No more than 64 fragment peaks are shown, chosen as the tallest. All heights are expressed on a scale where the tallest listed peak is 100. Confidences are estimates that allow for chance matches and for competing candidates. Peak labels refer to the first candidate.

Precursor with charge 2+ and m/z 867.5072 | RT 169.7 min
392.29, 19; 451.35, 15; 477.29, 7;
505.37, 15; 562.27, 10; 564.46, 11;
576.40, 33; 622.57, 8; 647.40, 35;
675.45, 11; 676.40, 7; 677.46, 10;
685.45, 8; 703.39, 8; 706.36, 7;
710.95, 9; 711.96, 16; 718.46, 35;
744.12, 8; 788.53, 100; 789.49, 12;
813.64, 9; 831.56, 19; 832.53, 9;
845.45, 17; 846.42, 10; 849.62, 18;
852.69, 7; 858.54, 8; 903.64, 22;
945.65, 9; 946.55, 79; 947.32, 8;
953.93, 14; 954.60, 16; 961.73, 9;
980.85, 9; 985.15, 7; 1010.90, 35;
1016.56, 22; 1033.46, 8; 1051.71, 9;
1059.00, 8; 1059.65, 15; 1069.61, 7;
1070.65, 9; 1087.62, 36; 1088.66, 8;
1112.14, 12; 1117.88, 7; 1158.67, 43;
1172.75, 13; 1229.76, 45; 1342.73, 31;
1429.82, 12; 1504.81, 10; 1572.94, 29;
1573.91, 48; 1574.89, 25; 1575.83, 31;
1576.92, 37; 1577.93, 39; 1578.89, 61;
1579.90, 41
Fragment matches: 392.29 -> b1, 477.29 -> a2, 505.37 -> b2, 562.27 -> y5, 576.40 -> b3, 647.40 -> b4, 675.45 -> y6, 718.46 -> b5, 788.53 -> y7, 789.49 -> y7 iso1, 813.64 -> b6-H2O, 831.56 -> b6, 832.53 -> b6 iso1, 858.54 -> precursor-H2O++, 903.64 -> y8, 946.55 -> b7, 1016.56 -> y9, 1059.65 -> b8, 1069.61 -> y10-H2O, 1070.65 -> y10-NH3, 1087.62 -> y10, 1088.66 -> y10 iso1, 1158.67 -> y11, 1172.75 -> b9, 1229.76 -> y12, 1342.73 -> y13
Potential peptides:
- [+304.2071]-SLAAALDILNTATR (confidence 99%)
Modifications: a TMTpro tag on the N-terminus; Elemental formula: C69[13C]7H133N19[15N]2O24; Calculated mass: 1733.0008 Da; Share of listed intensity explained: 50%; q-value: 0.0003; Organism: Homo sapiens; Residues whose order the peaks leave open: N10-R14

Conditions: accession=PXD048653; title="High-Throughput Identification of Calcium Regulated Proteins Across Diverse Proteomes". This sample is of Homo sapiens origin. Sample conditions: strain: HEK293T; material: cell lysate, soluble fraction after heating; treatment: thermal gradient 42-62 °C (PISA); fraction: 3. Digested with trypsin. MS instrument: Orbitrap Eclipse | fragmentation: CID. Fragment tolerance: 0.5 m/z.